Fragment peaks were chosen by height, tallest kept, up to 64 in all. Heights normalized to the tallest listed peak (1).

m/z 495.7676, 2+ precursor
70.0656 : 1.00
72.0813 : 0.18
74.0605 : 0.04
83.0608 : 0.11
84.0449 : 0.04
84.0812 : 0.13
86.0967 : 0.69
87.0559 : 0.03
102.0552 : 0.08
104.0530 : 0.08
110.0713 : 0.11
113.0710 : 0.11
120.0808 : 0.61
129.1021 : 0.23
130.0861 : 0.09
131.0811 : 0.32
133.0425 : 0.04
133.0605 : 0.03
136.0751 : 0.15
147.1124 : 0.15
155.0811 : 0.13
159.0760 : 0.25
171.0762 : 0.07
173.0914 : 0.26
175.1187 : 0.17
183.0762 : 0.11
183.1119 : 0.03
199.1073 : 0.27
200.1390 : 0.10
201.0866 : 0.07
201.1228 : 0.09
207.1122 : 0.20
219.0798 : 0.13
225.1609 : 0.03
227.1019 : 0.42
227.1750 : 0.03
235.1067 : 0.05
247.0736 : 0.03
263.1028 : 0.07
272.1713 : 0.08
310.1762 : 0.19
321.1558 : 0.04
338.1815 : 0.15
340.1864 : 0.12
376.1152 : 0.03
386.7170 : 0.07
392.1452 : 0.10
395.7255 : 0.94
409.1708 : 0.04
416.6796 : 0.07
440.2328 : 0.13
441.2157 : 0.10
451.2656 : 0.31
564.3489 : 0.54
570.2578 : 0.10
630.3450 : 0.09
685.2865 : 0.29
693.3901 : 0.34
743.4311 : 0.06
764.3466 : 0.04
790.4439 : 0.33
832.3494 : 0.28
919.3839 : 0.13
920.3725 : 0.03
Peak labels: 175.1187 y1; 338.1815 y2; 451.2656 y3; 564.3489 y4; 693.3901 y5; 790.4439 y6; 395.7255 y6++; 201.0866 b2; 321.1558 y2-NH3; 386.7170 y6-H2O++; 183.0762 b2-H2O; 409.1708 b4-H2O; 102.0552 a1; 173.0914 a2; 199.1073 internal PE-CO; 227.1019 internal PE; 227.1750 internal II; 340.1864 internal PEI; 70.0656 imm(P); 84.0449 imm(E-H2O); 86.0967 imm(L/I); 136.0751 imm(Y)
Best match: EAPEIIYR (prob. 0.99)
PTMs: none | Chemical formula: C45H71N11O14 | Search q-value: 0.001 | Protein: TOG domain-containing protein (NEZAVI_LOCUS11281, A0A9P0HI52) | Protein positions: 2474-2481 | Protein's organism: Nezara viridula | Order taken from the database: E1-A2
Another precursor seems to contribute: ASFDEMYK (2+), giving 147.1124 y1; 159.0760 b2; 310.1762 y2; 441.2157 y3; 570.2578 y4; 685.2865 y5; 832.3494 y6; 919.3839 y7

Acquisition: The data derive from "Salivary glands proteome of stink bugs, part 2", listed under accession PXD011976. The sample was taken from Nezara viridula. Sample conditions: material: salivary glands; sex and stage: mature female; extract: soluble protein extract, trypsin digest. Enzymatic digestion was performed using trypsin. The peptides were measured on Q Exactive Plus.